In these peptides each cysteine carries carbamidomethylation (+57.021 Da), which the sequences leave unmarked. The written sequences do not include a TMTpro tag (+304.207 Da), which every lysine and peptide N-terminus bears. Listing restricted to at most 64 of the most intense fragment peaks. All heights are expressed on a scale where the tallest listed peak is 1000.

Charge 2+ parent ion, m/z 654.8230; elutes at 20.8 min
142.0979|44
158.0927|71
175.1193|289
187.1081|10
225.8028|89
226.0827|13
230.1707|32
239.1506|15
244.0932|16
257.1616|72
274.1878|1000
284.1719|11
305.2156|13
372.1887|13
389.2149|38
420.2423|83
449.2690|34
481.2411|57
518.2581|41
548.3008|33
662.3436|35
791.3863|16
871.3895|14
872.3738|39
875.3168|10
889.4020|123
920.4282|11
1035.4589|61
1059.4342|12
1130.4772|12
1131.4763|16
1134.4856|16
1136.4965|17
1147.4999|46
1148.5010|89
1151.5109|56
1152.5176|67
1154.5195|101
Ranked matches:
1. DQNEEDVR	confident
Theoretical neutral mass: 1307.6278 Da
Precursor mass error: +2.8 ppm
Explained intensity: 73%
Backbone bonds with an ion: 7 of 7
From protein: Cathepsin S (Ctss, Q02765)
Location: 39-46
Species: Rattus norvegicus
Precursor neutral mass: 1307.631 Da
Peak assignments: 175.1193 -> y1, 274.1878 -> y2, 389.2149 -> y3, 518.2581 -> y4, 889.4020 -> y7, 420.2423 -> b1, 548.3008 -> b2, 662.3436 -> b3, 791.3863 -> b4, 920.4282 -> b5, 1035.4589 -> b6, 158.0927 -> y1-NH3, 257.1616 -> y2-NH3, 372.1887 -> y3-NH3, 871.3895 -> y7-H2O, 872.3738 -> y7-NH3, 226.0827 -> int. NE-H2O, 244.0932 -> int. NE, 305.2156 -> tag ion

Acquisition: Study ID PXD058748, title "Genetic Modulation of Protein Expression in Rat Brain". Sampled organism(s): Rattus norvegicus. Sample details: material: whole brain. The protease here was trypsin. Which instrument and fragmentation? Orbitrap Fusion and HCD.